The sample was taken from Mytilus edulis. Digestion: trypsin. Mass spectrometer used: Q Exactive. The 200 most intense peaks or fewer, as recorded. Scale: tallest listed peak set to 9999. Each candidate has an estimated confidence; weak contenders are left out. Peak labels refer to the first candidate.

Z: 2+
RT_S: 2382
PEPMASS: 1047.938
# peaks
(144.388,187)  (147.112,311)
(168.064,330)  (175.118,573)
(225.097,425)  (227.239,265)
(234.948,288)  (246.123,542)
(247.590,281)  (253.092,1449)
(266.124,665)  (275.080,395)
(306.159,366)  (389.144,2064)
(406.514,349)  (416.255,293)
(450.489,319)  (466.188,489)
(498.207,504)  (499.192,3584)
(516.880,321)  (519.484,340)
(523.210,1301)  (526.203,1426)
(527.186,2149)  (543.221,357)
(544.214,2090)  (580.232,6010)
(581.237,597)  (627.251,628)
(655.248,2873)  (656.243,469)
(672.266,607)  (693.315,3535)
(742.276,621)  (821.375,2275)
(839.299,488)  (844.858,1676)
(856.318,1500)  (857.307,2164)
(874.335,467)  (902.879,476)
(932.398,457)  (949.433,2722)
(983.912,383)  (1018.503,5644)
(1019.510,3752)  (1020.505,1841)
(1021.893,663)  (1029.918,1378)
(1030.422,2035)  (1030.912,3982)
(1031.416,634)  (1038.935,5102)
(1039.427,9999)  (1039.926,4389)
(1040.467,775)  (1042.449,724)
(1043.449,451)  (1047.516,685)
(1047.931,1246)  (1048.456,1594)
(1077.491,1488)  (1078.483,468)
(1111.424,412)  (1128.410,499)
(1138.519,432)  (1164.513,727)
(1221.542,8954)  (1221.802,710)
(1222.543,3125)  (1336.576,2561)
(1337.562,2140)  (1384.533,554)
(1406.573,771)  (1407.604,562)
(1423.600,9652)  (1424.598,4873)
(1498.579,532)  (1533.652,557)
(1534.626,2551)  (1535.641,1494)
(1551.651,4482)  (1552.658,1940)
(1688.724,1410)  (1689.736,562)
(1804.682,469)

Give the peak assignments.
175.118 [y1]; 306.159 [y2]; 466.188 [y3]; 523.210 [y4]; 580.232 [y5]; 693.315 [y6]; 821.375 [y7]; 949.433 [y8]; 1077.491 [y9]; 1164.513 [y10]; 1221.542 [y11]; 1336.576 [y12]; 1423.600 [y13]; 1551.651 [y14]; 1688.724 [y15]; 844.858 [y15++]; 983.912 [y17++]; 544.214 [b4]; 672.266 [b5]; 874.335 [b7]; 932.398 [y8-NH3]; 1406.573 [y13-NH3]; 1533.652 [y14-H2O]; 1534.626 [y14-NH3]; 389.144 [b3-H2O]; 526.203 [b4-H2O]; 527.186 [b4-NH3]; 655.248 [b5-NH3]; 742.276 [b6-NH3]; 856.318 [b7-H2O]; 857.307 [b7-NH3]; 1384.533 [b12-H2O]; 1038.935 [precursor-H2O++]; 1039.427 [precursor-NH3++]; 1047.931 [precursor++]; 225.097 [int(DH-CO)]; 253.092 [int(DH)]; 266.124 [int(HQ)]; 275.080 [int(GGC[Carbamidomethyl])]; 581.237 [y5 13C]; 1039.926 [precursor-NH3++ 13C]; 1222.543 [y11 13C]; 1424.598 [y13 13C]; 1535.641 [y14-NH3 13C]; 1552.658 [y14 13C]; 1689.736 [y15 13C]

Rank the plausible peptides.
QYDHQSDGSQQQIGGC[Carbamidomethyl]MR (prob. 0.99)

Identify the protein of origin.
LMAN1 (MEDL_21313, A0A8S3REJ3), residues 498 to 515 (not unique: other genes encoding it, 1).

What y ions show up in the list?
y1, y2, y3, y4, y5, y6, y7, y8, y9, y10, y11, y12, y13, y14, y15 and y17.